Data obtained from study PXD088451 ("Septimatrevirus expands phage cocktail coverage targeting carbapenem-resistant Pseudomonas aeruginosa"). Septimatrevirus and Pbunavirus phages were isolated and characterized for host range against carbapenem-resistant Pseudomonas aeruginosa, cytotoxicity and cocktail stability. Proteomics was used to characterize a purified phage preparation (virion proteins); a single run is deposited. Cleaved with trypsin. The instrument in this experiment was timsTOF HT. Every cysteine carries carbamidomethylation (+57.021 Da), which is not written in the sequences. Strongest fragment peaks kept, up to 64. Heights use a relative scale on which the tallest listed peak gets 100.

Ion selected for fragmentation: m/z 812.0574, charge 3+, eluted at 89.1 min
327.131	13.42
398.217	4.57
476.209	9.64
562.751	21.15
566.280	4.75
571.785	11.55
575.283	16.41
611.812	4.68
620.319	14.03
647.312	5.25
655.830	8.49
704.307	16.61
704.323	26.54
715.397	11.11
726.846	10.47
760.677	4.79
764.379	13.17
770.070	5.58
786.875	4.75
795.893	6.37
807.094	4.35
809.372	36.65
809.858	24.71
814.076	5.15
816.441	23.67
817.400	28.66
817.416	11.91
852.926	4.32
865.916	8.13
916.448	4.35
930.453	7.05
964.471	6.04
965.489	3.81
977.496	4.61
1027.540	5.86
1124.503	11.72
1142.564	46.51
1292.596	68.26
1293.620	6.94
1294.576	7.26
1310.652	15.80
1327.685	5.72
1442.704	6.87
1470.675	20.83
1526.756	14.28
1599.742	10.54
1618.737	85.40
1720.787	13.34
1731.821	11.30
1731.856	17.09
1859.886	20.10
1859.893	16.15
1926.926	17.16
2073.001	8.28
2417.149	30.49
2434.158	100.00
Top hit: FHLGLFTPNDPACFIEVDGER
Est. probability: 99%
Modified residues: only the fixed ones
Chemical formula: C110H160N28O33S
Share of listed intensity explained: 75%
Backbone bonds with an ion: 12 of 20
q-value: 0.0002
Order taken from the database: F1-L3, G4-F6, P8-N9, D18-R21
Peak labels: 327.131 (int(PND)), 398.217 (b(3)), 476.209 (y(4)), 562.751 (y(9)^2), 571.785 (b(10)^2), 575.283 (y(5)), 620.319 (b(11)^2), 647.312 (b(12)-NH3^2), 655.830 (b(12)^2), 704.307 (y(12)^2), 704.323 (y(6)), 715.397 (b(6)), 726.846 (b(13)-H2O^2), 809.372 (b(14)^2), 809.858 (y(14)^2), 816.441 (b(7)), 817.400 (y(7)), 865.916 (b(15)^2), 930.453 (b(16)^2), 964.471 (y(8)), 1027.540 (b(9)), 1124.503 (y(9)), 1142.564 (b(10)), 1292.596 (y(11)), 1293.620 (b(12)-NH3), 1310.652 (b(12)), 1470.675 (b(13)), 1599.742 (b(14)-H2O), 1618.737 (y(14)), 1859.886 (b(16)), 2434.158 (precursor)